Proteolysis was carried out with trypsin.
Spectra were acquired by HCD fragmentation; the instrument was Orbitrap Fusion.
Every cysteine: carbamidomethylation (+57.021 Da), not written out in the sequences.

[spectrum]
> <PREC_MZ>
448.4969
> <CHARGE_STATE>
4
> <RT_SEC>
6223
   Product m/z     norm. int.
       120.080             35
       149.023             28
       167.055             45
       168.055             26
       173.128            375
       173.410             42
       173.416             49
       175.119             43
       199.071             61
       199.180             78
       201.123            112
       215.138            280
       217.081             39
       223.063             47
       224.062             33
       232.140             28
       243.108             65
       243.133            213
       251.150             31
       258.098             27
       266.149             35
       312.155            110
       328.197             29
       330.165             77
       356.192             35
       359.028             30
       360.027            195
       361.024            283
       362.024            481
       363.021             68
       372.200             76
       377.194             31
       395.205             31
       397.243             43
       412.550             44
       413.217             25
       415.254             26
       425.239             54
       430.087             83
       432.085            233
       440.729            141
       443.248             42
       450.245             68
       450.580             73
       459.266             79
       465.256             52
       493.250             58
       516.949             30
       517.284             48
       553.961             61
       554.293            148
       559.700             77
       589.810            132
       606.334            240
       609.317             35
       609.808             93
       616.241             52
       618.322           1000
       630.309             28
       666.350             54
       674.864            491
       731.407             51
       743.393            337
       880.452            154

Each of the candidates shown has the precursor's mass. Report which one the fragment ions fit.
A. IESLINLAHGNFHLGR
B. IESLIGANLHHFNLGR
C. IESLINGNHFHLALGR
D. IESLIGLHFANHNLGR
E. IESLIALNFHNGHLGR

Answer: B
Compare the matched b and y ions: 13 for A, 19 for B, 11 for C, 13 for D and 11 for E.

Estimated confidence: near certain
Peak identities: 120.080 is imm. F, 173.128 is int(SL-CO), 175.119 is y1, 199.071 is int(ES-H2O), 201.123 is int(SL), 215.138 is a2, 217.081 is int(ES), 232.140 is y2, 243.108 is int(GAN), 243.133 is b2, 251.150 is int(LH), 312.155 is b3-H2O, 328.197 is y3-NH3, 330.165 is b3, 356.192 is int(IGAN), 372.200 is y6 2+, 412.550 is y11 3+, 415.254 is a4, 425.239 is b4-H2O, 440.729 is y7 2+, 443.248 is b4, 450.245 is y12 3+, 450.580 is y12 3+ iso1, 459.266 is y4, 516.949 is y14 3+, 517.284 is y14 3+ iso1, 554.293 is y9 2+, 589.810 is y10 2+, 606.334 is y5, 609.808 is y11-NH3 2+, 618.322 is y11 2+, 666.350 is y12-NH3 2+, 674.864 is y12 2+, 731.407 is y13 2+, 743.393 is y6, 880.452 is y7